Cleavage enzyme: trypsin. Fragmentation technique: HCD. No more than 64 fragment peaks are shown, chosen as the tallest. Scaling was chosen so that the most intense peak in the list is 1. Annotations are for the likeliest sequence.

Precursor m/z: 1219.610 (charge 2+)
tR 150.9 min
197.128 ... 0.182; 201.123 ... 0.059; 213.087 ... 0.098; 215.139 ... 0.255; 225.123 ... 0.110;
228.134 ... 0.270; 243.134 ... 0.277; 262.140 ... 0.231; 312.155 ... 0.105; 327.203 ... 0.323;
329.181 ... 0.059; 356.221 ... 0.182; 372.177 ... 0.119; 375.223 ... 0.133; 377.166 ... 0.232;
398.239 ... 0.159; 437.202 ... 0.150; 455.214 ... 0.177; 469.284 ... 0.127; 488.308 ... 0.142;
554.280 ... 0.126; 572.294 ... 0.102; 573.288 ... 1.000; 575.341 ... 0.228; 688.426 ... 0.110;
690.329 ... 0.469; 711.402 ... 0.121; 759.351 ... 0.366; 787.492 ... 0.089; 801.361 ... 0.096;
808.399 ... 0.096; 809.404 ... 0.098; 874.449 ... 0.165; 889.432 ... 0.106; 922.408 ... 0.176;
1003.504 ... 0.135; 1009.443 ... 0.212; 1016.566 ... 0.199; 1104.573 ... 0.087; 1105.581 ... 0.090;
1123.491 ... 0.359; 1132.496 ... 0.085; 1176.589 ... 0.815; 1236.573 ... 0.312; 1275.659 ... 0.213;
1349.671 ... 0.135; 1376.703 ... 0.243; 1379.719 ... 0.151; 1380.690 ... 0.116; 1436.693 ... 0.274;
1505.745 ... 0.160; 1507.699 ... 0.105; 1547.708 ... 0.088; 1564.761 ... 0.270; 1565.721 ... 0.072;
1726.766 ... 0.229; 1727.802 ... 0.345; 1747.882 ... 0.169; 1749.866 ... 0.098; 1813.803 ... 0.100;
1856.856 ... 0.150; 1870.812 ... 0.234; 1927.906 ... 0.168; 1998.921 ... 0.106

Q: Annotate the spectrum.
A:
262.140 y_2 +DK
377.166 y_3 +D
573.288 y_5 +PV
759.351 y_7 +GE
922.408 y_8 +Y
1009.443 y_9 +S
1123.491 y_10 +N
1236.573 y_11 +L
1349.671 y_12 +L
1436.693 y_13 +S
1564.761 y_14 +Q
1727.802 y_15 +Y
1856.856 y_16 +Q[Deamidated]
1927.906 y_17 +A
1998.921 y_18 +A
228.134 b_2 +IN
327.203 b_3 +V
711.402 b_7
1547.708 y_14-NH3
197.128 int PV
201.123 int SL
312.155 int PVD
329.181 int QSL
398.239 int NVLA

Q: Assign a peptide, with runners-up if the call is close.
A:
1. INVLAAQ[Deamidated]YQSLLNSYGEPVDDK [almost certain]

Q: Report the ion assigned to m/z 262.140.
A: m/z 262.140 is y_2: the last 2 residues (DK), charge 1+.